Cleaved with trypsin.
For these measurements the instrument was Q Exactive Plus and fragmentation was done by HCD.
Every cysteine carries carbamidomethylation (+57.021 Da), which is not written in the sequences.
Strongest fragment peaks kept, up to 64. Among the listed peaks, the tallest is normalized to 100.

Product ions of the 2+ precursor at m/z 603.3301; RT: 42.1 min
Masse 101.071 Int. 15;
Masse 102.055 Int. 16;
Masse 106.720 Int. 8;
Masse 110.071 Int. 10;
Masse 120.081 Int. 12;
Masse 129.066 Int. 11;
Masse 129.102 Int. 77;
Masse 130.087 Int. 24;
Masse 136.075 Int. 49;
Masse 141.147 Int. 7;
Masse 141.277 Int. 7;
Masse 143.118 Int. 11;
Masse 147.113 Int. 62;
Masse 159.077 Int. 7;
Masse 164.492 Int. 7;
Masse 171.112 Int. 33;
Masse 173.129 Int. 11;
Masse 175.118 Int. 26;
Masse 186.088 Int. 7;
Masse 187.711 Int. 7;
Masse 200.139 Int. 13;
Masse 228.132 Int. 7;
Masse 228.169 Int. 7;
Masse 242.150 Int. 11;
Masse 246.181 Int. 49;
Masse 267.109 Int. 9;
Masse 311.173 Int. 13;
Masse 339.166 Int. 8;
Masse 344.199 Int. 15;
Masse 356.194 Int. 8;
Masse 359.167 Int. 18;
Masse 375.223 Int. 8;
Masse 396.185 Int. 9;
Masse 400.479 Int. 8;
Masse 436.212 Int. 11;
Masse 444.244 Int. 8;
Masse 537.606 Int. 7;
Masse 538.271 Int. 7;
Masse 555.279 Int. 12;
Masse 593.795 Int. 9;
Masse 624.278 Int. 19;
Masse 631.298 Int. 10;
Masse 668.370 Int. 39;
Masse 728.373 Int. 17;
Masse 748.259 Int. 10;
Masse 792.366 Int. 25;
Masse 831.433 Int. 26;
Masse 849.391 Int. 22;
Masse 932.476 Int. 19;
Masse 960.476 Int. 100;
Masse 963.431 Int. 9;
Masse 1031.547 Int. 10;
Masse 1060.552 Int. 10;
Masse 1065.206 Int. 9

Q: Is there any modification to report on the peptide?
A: No modifications to list.

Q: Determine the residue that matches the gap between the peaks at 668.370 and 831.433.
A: The gap amounts to 163.063; the matching residue is tyrosine (Y) at residue mass 163.063.

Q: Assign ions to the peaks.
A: 102.055 imm. E | 129.102 y1-H2O | 130.087 y1-NH3 | 136.075 imm. Y | 147.113 y1 | 228.169 y2-H2O | 246.181 y2 | 359.167 b3 | 375.223 y3 | 668.370 b6 | 831.433 b7 | 932.476 a8 | 960.476 b8

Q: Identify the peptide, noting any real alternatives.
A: SRDPVLYEVK
Confidence: secure
Other candidates: none